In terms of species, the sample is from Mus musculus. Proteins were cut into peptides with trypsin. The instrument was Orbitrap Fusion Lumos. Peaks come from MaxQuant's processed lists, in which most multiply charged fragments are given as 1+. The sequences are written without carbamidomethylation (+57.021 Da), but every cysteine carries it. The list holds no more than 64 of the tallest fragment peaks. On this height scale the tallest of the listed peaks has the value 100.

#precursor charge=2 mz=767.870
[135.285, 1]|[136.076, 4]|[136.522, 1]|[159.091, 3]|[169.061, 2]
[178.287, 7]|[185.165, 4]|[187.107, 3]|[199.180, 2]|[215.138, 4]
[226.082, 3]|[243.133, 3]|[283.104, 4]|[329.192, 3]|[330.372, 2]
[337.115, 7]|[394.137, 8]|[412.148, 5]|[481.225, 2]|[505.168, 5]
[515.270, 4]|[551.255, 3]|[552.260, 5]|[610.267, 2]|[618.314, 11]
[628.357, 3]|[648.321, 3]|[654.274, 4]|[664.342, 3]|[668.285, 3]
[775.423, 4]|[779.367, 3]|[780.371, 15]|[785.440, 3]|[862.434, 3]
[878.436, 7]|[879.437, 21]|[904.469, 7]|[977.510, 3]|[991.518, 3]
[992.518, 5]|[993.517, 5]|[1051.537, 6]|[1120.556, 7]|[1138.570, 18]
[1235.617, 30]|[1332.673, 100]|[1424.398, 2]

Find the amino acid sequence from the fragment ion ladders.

Neutral precursor mass: 1533.725 Da, from m/z 767.870 at charge 2+.

With water plus a proton (19.018) as the starting point, the y ladder from the C-terminus reads:
y ion 329.192: +310.174 = an unassigned stretch
y ion 515.270: +186.078 = W
y ion 628.357: +113.087 = L/I
y ion 775.423: +147.066 = F
y ion 904.469: +129.046 = E
y ion 1051.537: +147.068 = F
y ion 1138.570: +87.033 = S
y ion 1235.617: +97.047 = P
y ion 1332.673: +97.056 = P
Mass difference, last y ion to MH+: 202.06 = possibly A + M, or D + S

Combined: (202.06 Da)PPSFEFLW(310.174 Da). These steps give only the mass of each gap. Any L could be I.

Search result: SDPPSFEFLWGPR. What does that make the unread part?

The gap of 202.06 is SD, calculated 202.059.
The gap of 310.174 is GPR, calculated 310.175.
Calculated mass 1533.725 Da; observed 1533.725 Da.

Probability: 0.99
Peaks accounted for:
mz,ion
159.091,imm. W
329.192,y3
515.270,y4
618.314,y10^2
628.357,y5
775.423,y6
904.469,y7
1051.537,y8
1120.556,y9-18
1138.570,y9
1235.617,y10
1332.673,y11